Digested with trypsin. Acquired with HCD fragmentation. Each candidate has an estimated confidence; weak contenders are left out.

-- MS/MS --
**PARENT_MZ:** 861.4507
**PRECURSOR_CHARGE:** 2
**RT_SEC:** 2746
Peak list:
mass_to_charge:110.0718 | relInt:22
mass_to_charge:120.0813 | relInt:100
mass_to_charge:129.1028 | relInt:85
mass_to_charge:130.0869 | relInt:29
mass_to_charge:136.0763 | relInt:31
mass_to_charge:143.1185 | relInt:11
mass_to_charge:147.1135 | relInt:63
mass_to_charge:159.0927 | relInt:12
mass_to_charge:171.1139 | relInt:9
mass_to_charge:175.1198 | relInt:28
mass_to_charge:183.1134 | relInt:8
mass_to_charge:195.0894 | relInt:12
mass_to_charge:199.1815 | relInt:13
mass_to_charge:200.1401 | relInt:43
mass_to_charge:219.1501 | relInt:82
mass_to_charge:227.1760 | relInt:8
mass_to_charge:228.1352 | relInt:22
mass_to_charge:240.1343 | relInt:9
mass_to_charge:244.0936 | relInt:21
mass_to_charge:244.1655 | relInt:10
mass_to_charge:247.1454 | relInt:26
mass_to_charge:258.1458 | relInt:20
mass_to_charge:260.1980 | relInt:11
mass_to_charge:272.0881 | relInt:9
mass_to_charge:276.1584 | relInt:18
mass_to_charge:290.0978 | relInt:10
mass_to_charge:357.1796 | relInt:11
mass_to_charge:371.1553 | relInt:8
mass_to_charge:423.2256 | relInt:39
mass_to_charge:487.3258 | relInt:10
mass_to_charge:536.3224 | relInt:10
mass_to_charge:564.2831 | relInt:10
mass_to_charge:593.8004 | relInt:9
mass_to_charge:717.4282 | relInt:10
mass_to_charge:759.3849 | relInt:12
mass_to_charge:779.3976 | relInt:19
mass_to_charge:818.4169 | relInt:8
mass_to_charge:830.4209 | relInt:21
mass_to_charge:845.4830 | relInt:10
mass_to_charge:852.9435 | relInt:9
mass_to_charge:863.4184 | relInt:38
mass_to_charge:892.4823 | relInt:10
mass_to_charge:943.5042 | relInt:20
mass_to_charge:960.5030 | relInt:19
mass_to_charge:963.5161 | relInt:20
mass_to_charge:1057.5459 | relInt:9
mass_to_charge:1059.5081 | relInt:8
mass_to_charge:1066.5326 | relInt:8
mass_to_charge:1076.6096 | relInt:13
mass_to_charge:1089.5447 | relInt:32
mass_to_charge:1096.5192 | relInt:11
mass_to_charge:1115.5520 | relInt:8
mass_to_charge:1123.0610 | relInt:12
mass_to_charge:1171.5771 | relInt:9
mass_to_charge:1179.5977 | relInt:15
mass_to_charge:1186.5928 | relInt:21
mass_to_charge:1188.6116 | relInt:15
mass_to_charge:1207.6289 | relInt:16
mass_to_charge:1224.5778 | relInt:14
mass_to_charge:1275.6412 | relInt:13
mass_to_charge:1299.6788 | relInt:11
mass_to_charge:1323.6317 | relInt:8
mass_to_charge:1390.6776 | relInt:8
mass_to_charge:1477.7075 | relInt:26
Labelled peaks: 147.1135 (y1), 276.1584 (y2), 423.2256 (y3), 779.3976 (y6), 892.4823 (y7), 963.5161 (y8), 1076.6096 (y9), 200.1401 (b2), 759.3849 (b7), 830.4209 (b8), 943.5042 (b9), 1057.5459 (b10), 1186.5928 (b11), 593.8004 (b11++), 1299.6788 (b12), 129.1028 (y1-H2O), 130.0869 (y1-NH3), 258.1458 (y2-H2O), 183.1134 (b2-NH3), 852.9435 (prec-NH3++), 357.1796 (internal INE), 120.0813 (immonium F)
Leading candidate: KANGQM(ox)LAINEIFEK
Probability: 60%
Also possible: KSNGQMLAINEIFEK (confidence 30%)